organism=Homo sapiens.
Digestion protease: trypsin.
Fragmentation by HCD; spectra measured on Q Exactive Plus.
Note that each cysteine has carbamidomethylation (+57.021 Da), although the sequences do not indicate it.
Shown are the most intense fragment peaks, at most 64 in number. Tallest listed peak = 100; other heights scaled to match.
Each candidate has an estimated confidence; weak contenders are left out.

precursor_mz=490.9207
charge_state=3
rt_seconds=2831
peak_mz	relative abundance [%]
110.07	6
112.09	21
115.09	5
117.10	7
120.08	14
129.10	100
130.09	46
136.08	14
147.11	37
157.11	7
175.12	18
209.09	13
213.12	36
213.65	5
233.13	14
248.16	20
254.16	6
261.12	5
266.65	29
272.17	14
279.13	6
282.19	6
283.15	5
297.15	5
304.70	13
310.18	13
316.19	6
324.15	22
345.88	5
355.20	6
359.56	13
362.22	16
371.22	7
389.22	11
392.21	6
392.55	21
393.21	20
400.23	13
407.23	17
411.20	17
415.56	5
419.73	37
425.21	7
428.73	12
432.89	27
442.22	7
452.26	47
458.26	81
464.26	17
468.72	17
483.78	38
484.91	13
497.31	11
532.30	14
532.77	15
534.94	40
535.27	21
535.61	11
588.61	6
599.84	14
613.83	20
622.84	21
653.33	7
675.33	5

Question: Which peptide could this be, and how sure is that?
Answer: LRRS[Phospho]LDDKPYK
Probability: 0.99
Next best: nothing close

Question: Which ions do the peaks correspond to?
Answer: 147.11 -> y1, 310.18 -> y2, 407.23 -> y3, 213.65 -> b3(2+), 297.15 -> b4(2+), 411.20 -> b6(2+), 468.72 -> b7(2+), 532.77 -> b8(2+), 129.10 -> y1-18, 130.09 -> y1-17, 389.22 -> y3-18, 248.16 -> b4-98(2+), 304.70 -> b5-98(2+), 362.22 -> b6-98(2+), 419.73 -> b7-98(2+), 483.78 -> b8-98(2+), 532.30 -> b9-98(2+), 613.83 -> b10-98(2+), 458.26 -> prec-98(3+), 484.91 -> prec-18(3+), 112.09 -> imm R-17, 136.08 -> imm Y

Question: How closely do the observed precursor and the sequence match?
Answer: Against the calculated m/z of 490.9203, the error is +0.7 ppm.